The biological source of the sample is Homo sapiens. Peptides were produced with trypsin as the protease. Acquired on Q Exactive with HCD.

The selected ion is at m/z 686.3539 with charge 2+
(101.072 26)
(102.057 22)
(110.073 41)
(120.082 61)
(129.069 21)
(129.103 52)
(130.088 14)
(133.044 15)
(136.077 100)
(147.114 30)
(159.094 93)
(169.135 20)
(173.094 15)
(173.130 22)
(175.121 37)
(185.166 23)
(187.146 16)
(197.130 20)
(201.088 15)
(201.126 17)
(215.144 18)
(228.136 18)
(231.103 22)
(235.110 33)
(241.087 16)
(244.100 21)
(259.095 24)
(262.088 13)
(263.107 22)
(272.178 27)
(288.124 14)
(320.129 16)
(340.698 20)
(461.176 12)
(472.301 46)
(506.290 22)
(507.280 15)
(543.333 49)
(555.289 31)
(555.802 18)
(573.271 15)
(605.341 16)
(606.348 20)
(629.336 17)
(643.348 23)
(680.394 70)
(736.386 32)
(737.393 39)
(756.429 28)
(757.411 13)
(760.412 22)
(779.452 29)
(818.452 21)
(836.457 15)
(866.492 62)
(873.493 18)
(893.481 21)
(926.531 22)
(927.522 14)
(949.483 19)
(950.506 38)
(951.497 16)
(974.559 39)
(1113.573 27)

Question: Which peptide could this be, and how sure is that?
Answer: DFGWSVHAPSLR 99%

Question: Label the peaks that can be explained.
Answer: 175.121 is y1 +R, 472.301 is y4 +PSL, 543.333 is y5 +A, 680.394 is y6 +H, 340.698 is y6 2+, 779.452 is y7 +V, 866.492 is y8 +S, 263.107 is b2 +DF, 320.129 is b3 +G, 235.110 is a2, 110.073 is H immonium, 120.082 is F immonium, 159.094 is W immonium

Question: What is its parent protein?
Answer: Aurora kinase B (AURKB, Q96GD4), residues 218 to 229.

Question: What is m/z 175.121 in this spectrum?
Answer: m/z 175.121 is identified as y1, representing the last residue (R), charge 1+.